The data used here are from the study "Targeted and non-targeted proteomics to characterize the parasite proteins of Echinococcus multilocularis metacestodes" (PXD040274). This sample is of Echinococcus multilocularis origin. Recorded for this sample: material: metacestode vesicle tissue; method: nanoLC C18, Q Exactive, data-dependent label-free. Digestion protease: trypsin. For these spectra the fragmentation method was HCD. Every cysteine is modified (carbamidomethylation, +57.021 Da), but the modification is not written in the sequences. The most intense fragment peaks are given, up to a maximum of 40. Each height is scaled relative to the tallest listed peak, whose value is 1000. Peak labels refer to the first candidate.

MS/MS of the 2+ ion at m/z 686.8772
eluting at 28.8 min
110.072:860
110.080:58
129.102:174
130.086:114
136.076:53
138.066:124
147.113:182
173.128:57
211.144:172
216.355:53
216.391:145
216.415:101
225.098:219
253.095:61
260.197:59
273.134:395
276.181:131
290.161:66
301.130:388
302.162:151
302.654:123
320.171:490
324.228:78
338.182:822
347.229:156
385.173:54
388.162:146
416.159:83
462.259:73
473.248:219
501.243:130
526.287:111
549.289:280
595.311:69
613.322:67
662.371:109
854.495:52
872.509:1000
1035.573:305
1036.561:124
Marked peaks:
  147.113 y1
  260.197 y2
  347.229 y3
  462.259 y4
  549.289 y5
  662.371 y6
  872.509 y8
  1035.573 y9
  338.182 b3
  501.243 b4
  129.102 y1-H2O
  130.086 y1-NH3
  854.495 y8-H2O
  320.171 b3-H2O
  173.128 a2
  473.248 a4
  211.144 int. PL
  225.098 int. SH
  273.134 int. HY-CO
  301.130 int. HY
  324.228 int. PLI
  388.162 int. SHY
  526.287 int. PLISD
  613.322 int. PLISDS
  110.072 imm. H
  136.076 imm. Y
First choice: LSHYPLISDSLK
Match confidence: near certain
Modifications: none
Molecular formula: C63H101N15O19
Calculated monoisotopic mass: 1371.7398 Da
Explained intensity: 83%
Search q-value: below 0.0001
Observed mass: 1371.740 Da
Order not fixed by the main ion series: L1-H3, P5-L6